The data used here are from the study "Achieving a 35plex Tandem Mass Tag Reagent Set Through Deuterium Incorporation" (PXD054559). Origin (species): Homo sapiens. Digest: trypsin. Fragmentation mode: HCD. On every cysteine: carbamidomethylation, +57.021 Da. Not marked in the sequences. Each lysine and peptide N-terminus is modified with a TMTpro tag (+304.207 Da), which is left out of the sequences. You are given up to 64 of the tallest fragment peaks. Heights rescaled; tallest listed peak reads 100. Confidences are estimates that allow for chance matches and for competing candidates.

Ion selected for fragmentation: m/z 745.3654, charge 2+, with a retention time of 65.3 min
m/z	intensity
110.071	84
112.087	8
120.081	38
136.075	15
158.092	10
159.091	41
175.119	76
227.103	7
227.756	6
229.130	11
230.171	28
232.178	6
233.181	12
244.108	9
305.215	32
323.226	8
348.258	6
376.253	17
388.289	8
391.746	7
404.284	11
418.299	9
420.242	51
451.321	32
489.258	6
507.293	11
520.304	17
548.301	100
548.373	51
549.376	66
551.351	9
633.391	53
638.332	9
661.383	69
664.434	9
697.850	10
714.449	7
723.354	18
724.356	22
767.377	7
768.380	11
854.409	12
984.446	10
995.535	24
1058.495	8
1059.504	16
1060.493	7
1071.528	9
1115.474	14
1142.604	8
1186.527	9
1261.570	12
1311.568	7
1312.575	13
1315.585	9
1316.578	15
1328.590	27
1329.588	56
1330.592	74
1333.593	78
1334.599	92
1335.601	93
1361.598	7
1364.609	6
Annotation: 112.087: Imm-R-NH3 | 120.081: Imm-F | 158.092: y1-NH3 | 159.091: Imm-W | 175.119: y1 | 229.130: y2-NH3 | 305.215: whole tag | 348.258: a1 | 376.253: b1 | 489.258: y4 | 507.293: b2 | 638.332: b3 | 723.354: y6 | 767.377: b4 | 854.409: b5 | 1058.495: b7
First choice: AMMESFGWAR (confidence 99%)
Order not fixed by the main ion series: W8-A9